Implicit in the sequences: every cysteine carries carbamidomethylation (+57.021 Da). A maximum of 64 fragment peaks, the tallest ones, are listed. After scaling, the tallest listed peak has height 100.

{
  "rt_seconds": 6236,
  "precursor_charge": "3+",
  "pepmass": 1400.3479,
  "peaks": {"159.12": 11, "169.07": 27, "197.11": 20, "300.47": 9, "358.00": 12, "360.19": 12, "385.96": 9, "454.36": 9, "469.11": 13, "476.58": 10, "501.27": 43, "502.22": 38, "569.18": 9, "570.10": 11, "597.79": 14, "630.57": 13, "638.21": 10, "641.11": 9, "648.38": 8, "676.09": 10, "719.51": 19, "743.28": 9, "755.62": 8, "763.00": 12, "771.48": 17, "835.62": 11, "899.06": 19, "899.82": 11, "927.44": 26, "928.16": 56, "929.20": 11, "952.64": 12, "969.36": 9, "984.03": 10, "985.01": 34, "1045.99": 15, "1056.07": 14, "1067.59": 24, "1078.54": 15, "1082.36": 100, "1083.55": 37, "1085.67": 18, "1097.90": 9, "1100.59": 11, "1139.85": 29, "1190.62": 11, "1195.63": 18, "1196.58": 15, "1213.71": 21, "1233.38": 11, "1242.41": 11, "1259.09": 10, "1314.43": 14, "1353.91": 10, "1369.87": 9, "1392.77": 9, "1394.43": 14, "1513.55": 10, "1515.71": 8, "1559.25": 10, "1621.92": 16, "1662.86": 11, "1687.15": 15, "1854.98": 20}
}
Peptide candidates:
- IGDGQTQAGGTVQPVYYWDPVIGPSGMALYDKDAFPAWK (prob. 90%)
Monoisotopic mass: 4198.0146 Da | Residues whose order the peaks leave open: I1-A8, G9-V12, P14-Y16, Y17-W18, P20-V21, I22-G23, P24-A28, L29-D33, P36-K39
Peak labels:
* 501.27 = y4+
* 648.38 = y5+
* 719.51 = y6+
* 1353.91 = y11+
* 899.06 = y16++
* 984.03 = y18++
* 1082.36 = y20++
* 1139.85 = y21++
* 1314.43 = y23++
* 771.48 = b8+
* 1085.67 = b12+
* 1213.71 = b13+
* 454.36 = b5-NH3+
* 1195.63 = b13-H2O+
* 1392.77 = b15-NH3+
* 1067.59 = b12-H2O+ or b20++
* 1394.43 = prec-H2O+++
* 159.12 = Imm-W
* 1196.58 = b13-H2O+ iso1

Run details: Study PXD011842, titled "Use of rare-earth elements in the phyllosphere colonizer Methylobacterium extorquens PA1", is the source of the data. Sample: Methylorubrum extorquens PA1. Sample details: strain: PA1; material: bacterial cells. Digested with trypsin. These are HCD spectra acquired on Orbitrap Fusion. Fragment masses are of low resolution, good to about 0.5 m/z.